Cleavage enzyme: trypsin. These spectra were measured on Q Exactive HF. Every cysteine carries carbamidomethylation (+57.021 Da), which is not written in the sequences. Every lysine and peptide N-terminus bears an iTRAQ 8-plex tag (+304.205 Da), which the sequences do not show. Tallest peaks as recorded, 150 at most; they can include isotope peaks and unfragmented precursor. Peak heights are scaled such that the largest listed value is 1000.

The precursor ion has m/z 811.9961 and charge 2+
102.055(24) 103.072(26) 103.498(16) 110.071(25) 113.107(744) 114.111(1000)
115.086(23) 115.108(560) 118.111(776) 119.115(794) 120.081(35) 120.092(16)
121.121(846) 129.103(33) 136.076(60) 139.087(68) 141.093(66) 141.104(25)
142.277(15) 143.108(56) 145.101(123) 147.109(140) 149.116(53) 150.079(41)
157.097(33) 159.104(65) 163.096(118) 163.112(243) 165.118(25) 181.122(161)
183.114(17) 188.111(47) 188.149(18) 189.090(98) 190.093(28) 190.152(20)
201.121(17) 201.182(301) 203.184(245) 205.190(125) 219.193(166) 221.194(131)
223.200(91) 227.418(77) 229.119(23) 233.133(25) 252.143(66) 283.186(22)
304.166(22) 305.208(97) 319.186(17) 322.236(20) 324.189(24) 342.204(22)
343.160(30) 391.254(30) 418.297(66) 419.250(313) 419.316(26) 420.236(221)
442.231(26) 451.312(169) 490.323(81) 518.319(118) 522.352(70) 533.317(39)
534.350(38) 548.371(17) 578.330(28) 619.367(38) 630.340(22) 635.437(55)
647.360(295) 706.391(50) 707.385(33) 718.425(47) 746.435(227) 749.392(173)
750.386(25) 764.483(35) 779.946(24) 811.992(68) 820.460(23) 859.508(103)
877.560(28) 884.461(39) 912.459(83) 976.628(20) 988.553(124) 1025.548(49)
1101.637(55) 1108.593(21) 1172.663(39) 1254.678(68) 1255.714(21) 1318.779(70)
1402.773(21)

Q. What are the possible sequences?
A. NVEVIELAK
Match confidence: 0.99

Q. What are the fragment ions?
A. 102.055 [immonium E], 113.107 [reporter ion], 114.111 [reporter ion], 115.108 [reporter ion], 118.111 [reporter ion], 119.115 [reporter ion], 121.121 [reporter ion], 305.208 [intact tag], 391.254 [a(1)], 419.250 [b(1)], 451.312 [y(1)], 490.323 [a(2)], 518.319 [b(2)], 522.352 [y(2)], 619.367 [a(3)], 630.340 [b(3)-NH3], 635.437 [y(3)], 647.360 [b(3)], 746.435 [b(4)], 764.483 [y(4)], 811.992 [precursor++], 859.508 [b(5)], 877.560 [y(5)], 976.628 [y(6)], 988.553 [b(6)], 1101.637 [b(7)], 1172.663 [b(8)]

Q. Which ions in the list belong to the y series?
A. y1, y2, y3, y4, y5 and y6.

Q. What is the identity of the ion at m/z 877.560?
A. That peak, m/z 877.560, is y(5): the last 5 residues (IELAK), charge 1+.

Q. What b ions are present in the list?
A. b1, b2, b3, b4, b5, b6, b7 and b8.

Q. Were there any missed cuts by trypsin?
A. None present.